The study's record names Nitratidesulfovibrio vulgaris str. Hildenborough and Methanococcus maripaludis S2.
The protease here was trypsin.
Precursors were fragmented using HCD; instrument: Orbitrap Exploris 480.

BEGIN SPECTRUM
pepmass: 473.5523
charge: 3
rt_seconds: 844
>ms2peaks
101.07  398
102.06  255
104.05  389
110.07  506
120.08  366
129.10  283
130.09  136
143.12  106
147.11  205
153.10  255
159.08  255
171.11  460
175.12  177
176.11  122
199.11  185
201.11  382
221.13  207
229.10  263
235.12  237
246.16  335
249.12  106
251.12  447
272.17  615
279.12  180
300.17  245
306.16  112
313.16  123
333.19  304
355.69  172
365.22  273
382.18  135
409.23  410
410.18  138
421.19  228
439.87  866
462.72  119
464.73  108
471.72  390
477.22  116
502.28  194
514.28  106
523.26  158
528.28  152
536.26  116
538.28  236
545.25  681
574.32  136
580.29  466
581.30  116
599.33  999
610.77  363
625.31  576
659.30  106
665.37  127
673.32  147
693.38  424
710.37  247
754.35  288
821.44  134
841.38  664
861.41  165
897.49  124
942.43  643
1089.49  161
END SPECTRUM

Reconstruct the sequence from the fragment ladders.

Precursor (3+) at m/z 473.5523: neutral mass 1417.635 Da.

y ions: C-terminus first, starting mass water plus a proton (19.018):
y1 175.12: +156.10 = R
y2 272.17: +97.05 = P
y3 409.23: +137.06 = H
y4 538.28: +129.05 = E
y5 625.31: +87.03 = S
y6 754.35: +129.04 = E
y7 841.38: +87.03 = S
y8 942.43: +101.05 = T
y9 1089.49: +147.06 = F
From the last y ion to the whole peptide (MH+): 329.15 = an unassigned stretch

b fragments, read from the N-terminus, starting with one proton (1.007):
b2 199.11: +198.10 = a gap that could be P + T
b4 477.22: +278.11 = a gap that could be D + Y, or F + M

Joining the ladders at b 199.11 and y 1089.49: 131.05 = M

What the steps support is [gap 198.10]MFTSESEHPR; they leave the rest open.

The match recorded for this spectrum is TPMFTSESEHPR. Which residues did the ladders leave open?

TP accounts for the 198.10 gap (calc. 198.100).
The peptide's calculated mass is 1417.630 Da.

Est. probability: 99%
Marked peaks: 175.12 [y1], 272.17 [y2], 409.23 [y3], 538.28 [y4], 625.31 [y5], 313.16 [y5++], 754.35 [y6], 841.38 [y7], 421.19 [y7++], 942.43 [y8], 471.72 [y8++], 1089.49 [y9], 545.25 [y9++], 610.77 [y10++], 659.30 [y11++], 439.87 [y11+++], 199.11 [b2], 477.22 [b4], 462.72 [y8-H2O++], 171.11 [a2], 201.11 [PM-CO internal], 221.13 [FT-CO internal], 229.10 [PM internal], 235.12 [HP internal], 249.12 [FT internal], 251.12 [MF-CO internal], 279.12 [MF internal], 102.06 [imm. E], 104.05 [imm. M], 110.07 [imm. H], 120.08 [imm. F]
Another precursor seems to contribute: TGNHLGIQPHAFK, 3+, precursor 473.92. Ions: 147.11 [y1], 159.08 [b2], 365.22 [y3], 410.18 [b4], 502.28 [y4], 523.26 [b5], 580.29 [b6], 599.33 [y5], 693.38 [b7], 897.49 [y8]